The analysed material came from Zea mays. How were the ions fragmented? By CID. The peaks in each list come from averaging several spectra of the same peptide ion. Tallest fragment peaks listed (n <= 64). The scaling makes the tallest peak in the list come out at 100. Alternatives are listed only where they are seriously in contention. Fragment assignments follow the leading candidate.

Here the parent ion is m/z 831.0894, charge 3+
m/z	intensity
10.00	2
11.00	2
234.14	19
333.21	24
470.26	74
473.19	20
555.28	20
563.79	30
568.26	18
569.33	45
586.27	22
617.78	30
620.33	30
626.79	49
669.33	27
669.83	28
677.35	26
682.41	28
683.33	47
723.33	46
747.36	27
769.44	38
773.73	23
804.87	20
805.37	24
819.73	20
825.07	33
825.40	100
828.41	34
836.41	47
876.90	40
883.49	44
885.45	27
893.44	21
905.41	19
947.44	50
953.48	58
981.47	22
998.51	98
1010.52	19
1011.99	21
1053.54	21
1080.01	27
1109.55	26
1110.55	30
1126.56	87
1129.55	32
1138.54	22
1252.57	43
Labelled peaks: [(234.14, "y2 +SK"), (333.21, "y3 +V"), (470.26, "y4 +H"), (569.33, "y5 +V"), (682.41, "y6 +L"), (769.44, "y7 +S"), (883.49, "y8 +N"), (998.51, "y9 +D"), (1126.56, "y10 +Q"), (563.79, "y10^2+"), (620.33, "y11^2+ +I"), (677.35, "y12^2+ +N"), (828.41, "y16^2+"), (953.48, "y18^2+ +HI"), (1053.54, "y20^2+ +SI"), (1110.55, "y21^2+ +N"), (773.73, "y22^3+ +V"), (473.19, "b5"), (586.27, "b6 +I"), (723.33, "b7 +H"), (836.41, "b8 +I"), (893.44, "b9 +G"), (1138.54, "b12 +SGT"), (1252.57, "b13 +N"), (626.79, "b13^2+"), (683.33, "b14^2+ +I"), (747.36, "b15^2+ +Q"), (804.87, "b16^2+ +D"), (905.41, "b18^2+ +NS"), (1080.01, "b21^2+ +LVH"), (1129.55, "b22^2+ +V"), (1109.55, "y10-NH3"), (555.28, "y10-NH3^2+"), (568.26, "b6-H2O"), (617.78, "b13-H2O^2+"), (825.07, "prec-H2O^3+"), (825.40, "prec-NH3^3+"), (805.37, "b16^2+ 13C")]
What it could be:
#1 GDVNSIHIGSGTNIQDNSLVHVSK 0.99
Modifications: none